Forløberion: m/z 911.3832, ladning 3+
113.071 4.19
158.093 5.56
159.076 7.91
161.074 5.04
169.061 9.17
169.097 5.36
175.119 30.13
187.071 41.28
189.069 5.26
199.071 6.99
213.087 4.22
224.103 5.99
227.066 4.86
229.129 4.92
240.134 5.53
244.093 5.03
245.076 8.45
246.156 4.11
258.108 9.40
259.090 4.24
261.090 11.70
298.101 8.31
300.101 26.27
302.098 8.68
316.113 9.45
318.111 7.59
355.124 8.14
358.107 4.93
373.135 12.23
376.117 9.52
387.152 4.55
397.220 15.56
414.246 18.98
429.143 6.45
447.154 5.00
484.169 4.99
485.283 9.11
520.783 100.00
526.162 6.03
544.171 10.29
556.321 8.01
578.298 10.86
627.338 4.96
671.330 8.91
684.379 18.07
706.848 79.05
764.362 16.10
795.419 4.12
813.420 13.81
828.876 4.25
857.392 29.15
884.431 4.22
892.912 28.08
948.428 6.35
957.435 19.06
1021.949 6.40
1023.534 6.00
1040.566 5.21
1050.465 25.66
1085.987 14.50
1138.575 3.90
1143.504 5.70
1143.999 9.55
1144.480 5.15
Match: EGMEDAGEEAGEDAGEDAREGAAAPAAR, 0.99
Precursor mass error: +0.5 ppm | Share of listed intensity explained: 92% | Cleavages seen: 22 of 27 | Observed mass: 2731.128 Da
Peaks accounted for: 158.093 y1-NH3+; 159.076 a2+; 161.074 int(GM-CO); 169.061 b2-H2O+; 169.097 int(AP); 175.119 y1+; 187.071 b2+; 189.069 int(GM); 227.066 int(ED-H2O); 229.129 y2-NH3+; 240.134 int(AAP); 244.093 int(DAG); 245.076 int(ED); 246.156 y2+; 258.108 int(AGE); 259.090 int(EE); 261.090 int(ME); 298.101 int(EDA-H2O); 300.101 b3-H2O+; 302.098 int(GED); 316.113 int(EDA); 318.111 b3+; 358.107 int(MED-H2O); 373.135 int(EDAG); 376.117 int(MED); 387.152 int(AGEE); 397.220 y4-NH3+; 414.246 y4+; 429.143 b4-H2O+; 447.154 b4+; 485.283 y5+; 520.783 y11++; 544.171 b5-H2O+; 556.321 y6+; 578.298 y12++; 671.330 y14++; 684.379 y8+; 706.848 y15++; 764.362 y16++; 813.420 y9+; 828.876 y17++; 857.392 y18++; 892.912 y19++; 948.428 y20-H2O++; 957.435 y20++; 1021.949 y21++; 1023.534 y11-NH3+; 1040.566 y11+; 1050.465 y22++; 1085.987 y23++; 1143.504 y24++; 1143.999 y24++ 13C

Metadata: Fragmentation = HCD. The peptides are synthetic standards.